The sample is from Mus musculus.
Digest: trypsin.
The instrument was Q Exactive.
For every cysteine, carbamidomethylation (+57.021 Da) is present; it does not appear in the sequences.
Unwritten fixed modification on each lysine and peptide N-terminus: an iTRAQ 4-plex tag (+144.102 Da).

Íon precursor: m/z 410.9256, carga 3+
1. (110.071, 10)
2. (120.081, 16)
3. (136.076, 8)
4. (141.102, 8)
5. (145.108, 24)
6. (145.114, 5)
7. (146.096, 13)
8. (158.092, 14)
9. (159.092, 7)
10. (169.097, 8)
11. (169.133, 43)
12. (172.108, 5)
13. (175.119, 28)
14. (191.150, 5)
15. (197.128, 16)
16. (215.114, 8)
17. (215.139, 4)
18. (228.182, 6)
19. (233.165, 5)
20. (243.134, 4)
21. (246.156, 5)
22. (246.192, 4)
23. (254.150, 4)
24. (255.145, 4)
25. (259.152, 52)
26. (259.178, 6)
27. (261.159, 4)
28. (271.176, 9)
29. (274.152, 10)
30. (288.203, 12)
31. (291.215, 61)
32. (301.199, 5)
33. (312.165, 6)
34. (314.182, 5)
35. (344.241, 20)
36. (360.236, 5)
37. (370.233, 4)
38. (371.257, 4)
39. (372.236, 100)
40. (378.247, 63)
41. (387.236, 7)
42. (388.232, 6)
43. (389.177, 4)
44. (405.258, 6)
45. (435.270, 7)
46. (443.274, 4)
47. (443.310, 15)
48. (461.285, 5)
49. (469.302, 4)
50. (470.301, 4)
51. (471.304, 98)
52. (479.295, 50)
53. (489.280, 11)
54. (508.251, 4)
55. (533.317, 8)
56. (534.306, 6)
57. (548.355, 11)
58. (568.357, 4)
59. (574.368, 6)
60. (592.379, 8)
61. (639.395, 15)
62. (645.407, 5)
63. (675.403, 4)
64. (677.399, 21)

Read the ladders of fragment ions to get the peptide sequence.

Precursor neutral mass is 1229.755 Da (m/z 410.9256, charge state 3+).

y ions read from the C-terminal end; the starting point is water plus a proton (19.018):
y1 291.215: +272.197 = K(+144.10)
y2 378.247: +87.032 = S
y3 479.295: +101.048 = T
y4 592.379: +113.084 = L/I
Delta (MH+ - last y): 638.38 = an open gap

b series from the N-terminal end, starting value H+ (1.007):
b1 259.152: +258.145 = N with the terminal +144.10
b2 372.236: +113.084 = L/I
b3 471.304: +99.068 = V
b4 568.357: +97.053 = P
b5 639.395: +71.038 = A

It matches NIVPALTSK, which is 1229.759 Da by calculation. The ladders do not distinguish L from I.

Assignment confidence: 99%
Fragment matches:
| m/z | ion |
|---|---|
| 372.236 | b2 |
| 471.304 | b3 |
| 378.247 | y2 |
| 291.215 | y1 |
| 259.152 | b1 |
| 479.295 | y3 |
| 169.133 | int(VP-CO) |
| 145.108 | cleaved tag |
| 344.241 | a2 |
| 197.128 | int(VP) |
| 639.395 | b5 |
| 443.310 | a3 |
| 169.097 | int(PA) |
| 592.379 | y4 |
| 141.102 | int(PA-CO) |
| 574.368 | y4-H2O |
| 360.236 | y2-H2O |
| 461.285 | y3-H2O |
| 645.407 | y5-H2O |
| 215.139 | int(LT) |
| 568.357 | b4 |